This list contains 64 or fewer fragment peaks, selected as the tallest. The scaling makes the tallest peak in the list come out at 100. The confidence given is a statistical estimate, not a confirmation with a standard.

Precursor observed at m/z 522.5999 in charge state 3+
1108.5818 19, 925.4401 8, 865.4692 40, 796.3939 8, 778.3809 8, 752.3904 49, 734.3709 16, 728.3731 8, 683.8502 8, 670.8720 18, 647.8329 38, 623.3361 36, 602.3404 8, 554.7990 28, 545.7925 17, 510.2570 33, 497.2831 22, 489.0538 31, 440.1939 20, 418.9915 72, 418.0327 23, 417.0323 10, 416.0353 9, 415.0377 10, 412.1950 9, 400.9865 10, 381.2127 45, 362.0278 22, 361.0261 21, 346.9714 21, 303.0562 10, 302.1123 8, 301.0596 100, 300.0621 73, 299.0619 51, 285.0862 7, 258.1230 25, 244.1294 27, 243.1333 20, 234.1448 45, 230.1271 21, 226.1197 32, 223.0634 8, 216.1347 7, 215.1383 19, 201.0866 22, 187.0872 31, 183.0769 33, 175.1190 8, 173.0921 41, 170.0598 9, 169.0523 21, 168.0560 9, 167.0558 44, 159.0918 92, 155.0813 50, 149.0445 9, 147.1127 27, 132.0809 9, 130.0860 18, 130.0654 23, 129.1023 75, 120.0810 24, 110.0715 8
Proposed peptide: EAAWDKLELEFSK [firm, 99%]
Modified residues: none
Chemical formula: C72H108N16O23
Monoisotopic mass: 1564.7773 Da
Precursor error: +0.3 ppm
Neutral mass: 1564.778 Da
Residues whose order the peaks leave open: E1-A2
Identified fragments:
F immonium 120.0810
y1-18 129.1023
y1-17 130.0860
y1 147.1127
W immonium 159.0918
a2 173.0921
b2-18 183.0769
b2 201.0866
internal LE-28 215.1383
y2-18 216.1347
internal AW-28 230.1271
y2 234.1448
internal LE 243.1333
a3 244.1294
internal AW 258.1230
internal WD 302.1123
y3 381.2127
b4-18 440.1939
y8^2 497.2831
y4 510.2570
y9-18^2 545.7925
y9^2 554.7990
y5 623.3361
y10^2 647.8329
y6-18 734.3709
y6 752.3904
b7-18 796.3939
y7 865.4692
b8-18 925.4401
y9 1108.5818

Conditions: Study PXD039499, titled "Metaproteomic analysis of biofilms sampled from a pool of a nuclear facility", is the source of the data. Conditions of this sample: organism: biofilm bacterial community (Sphingomonas, Caulobacter, Acidovorax); material: biofilm scraped from pool wall; setting: storage pool for radioactive materials in a nuclear facility. enzyme=trypsin. Instrument of acquisition: Q Exactive HF.